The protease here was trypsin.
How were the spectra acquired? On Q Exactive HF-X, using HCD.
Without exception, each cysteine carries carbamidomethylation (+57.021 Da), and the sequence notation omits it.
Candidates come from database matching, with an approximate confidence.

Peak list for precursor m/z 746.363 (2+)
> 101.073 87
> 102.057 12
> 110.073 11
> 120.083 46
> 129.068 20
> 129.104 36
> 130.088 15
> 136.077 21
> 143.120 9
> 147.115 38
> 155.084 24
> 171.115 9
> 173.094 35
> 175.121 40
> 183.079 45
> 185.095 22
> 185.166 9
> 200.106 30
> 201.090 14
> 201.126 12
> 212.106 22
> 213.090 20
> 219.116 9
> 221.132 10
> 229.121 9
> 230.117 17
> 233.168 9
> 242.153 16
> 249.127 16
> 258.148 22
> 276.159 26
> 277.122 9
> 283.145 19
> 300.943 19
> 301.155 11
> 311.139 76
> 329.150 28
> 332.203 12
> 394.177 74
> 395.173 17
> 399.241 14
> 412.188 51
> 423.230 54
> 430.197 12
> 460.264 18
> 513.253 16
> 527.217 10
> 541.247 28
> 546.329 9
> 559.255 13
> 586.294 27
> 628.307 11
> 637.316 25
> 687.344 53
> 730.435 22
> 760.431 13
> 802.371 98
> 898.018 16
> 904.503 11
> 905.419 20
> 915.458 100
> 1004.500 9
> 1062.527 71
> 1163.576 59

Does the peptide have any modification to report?
No modifications to list.

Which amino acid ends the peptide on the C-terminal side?
It is lysine (K).

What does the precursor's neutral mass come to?
1490.711 Da [(m/z − 1.00728) × 2].

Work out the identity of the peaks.
y1 at 147.115 | y2 at 276.159 | y3 at 423.230 | y4 at 586.294 | y5 at 687.344 | y6 at 802.371 | y7 at 915.458 | y8 at 1062.527 | y9 at 1163.576 | b2 at 201.090 | b3 at 329.150 | b4 at 430.197 | y1-H2O at 129.104 | y1-NH3 at 130.088 | y2-H2O at 258.148 | y10-H2O 2+ at 637.316 | b2-H2O at 183.079 | b3-H2O at 311.139 | b4-H2O at 412.188 | b5-H2O at 559.255 | a1 at 102.057 | a2 at 173.094 | a3 at 301.155 | int(AQ) at 200.106 | int(ID-CO) at 201.126 | int(QT-H2O) at 212.106 | int(TF-CO) at 221.132 | int(ID) at 229.121 | int(QT) at 230.117 | int(TF) at 249.127 | int(FE) at 277.122 | int(DTYF) at 527.217 | imm. Q at 101.073 | imm. F at 120.083 | imm. Y at 136.077

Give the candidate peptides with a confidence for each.
EAQTFIDTYFEK (near certain, 99%)

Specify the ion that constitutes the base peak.
Peak at m/z 915.458, assigned y7: the last 7 residues (IDTYFEK), charge 1+.

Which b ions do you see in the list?
b2, b3 and b4.

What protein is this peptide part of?
DNA polymerase I (polA, A0AAW9K2K1, Carnobacterium maltaromaticum), residues 741 to 752.

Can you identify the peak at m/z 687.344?
The peak at m/z 687.344 is the ion y5, which here means the last 5 residues (TYFEK), charge 1+.